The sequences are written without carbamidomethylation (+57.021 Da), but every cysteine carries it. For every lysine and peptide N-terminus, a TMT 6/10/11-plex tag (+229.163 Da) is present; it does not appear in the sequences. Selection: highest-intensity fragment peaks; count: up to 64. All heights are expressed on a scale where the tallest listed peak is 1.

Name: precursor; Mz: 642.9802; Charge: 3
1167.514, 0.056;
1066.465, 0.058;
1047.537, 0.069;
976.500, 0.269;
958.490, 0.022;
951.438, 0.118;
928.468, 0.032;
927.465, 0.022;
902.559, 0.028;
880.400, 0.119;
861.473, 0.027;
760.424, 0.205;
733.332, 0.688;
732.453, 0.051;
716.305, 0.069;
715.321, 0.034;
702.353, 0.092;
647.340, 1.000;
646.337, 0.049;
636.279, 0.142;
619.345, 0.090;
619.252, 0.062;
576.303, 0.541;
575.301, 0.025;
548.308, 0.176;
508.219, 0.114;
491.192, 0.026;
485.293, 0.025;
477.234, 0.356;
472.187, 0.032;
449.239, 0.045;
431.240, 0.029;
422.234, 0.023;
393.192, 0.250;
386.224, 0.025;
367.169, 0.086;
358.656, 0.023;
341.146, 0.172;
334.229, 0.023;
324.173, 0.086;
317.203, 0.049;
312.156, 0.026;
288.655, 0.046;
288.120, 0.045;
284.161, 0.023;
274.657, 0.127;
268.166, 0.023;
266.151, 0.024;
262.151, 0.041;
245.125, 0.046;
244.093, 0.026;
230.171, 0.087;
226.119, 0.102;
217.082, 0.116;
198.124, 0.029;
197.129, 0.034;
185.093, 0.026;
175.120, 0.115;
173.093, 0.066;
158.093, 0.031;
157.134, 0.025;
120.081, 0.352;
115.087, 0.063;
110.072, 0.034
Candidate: SCVAITDAFPQN(+0.98)MSR
How sure: 0.99
Modifications: deamidation on N12
Formula: C78[13C]4H132N21[15N]O27S2
Explained intensity: 85%
Protein: Plexin-B2 (Plxnb2, B2RXS4)
Measured neutral mass: 1925.919 Da
Annotated peaks: 647.340 b4, 733.332 y6, 576.303 b3, 477.234 b2, 120.081 imm F, 976.500 b7, 393.192 y3, 760.424 b5, 548.308 a3, 341.146 PQN(+0.98) internal, 636.279 y5, 880.400 y7, 951.438 y8, 217.082 TD internal, 175.120 y1, 508.219 y4, 226.119 PQ internal, 619.345 a4, 230.171 tag ion, 367.169 y6(2+), 1047.537 b8, 716.305 y6-17, 619.252 y5-17, 1066.465 y9, 1167.514 y10, 317.203 b1, 245.125 y2-17, 288.120 TDA internal, 449.239 a2, 262.151 y2, 715.321 y6-18, 472.187 PQN(+0.98)M internal, 158.093 y1-17, 198.124 PQ-28 internal, 861.473 b6, 244.093 QN(+0.98) internal, 491.192 y4-17, 358.656 y6-17(2+), 958.490 b7-18

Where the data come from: The sample analysed here came from Mus musculus. Conditions of this sample: strain: C57BL/6J; material: pancreatic islets.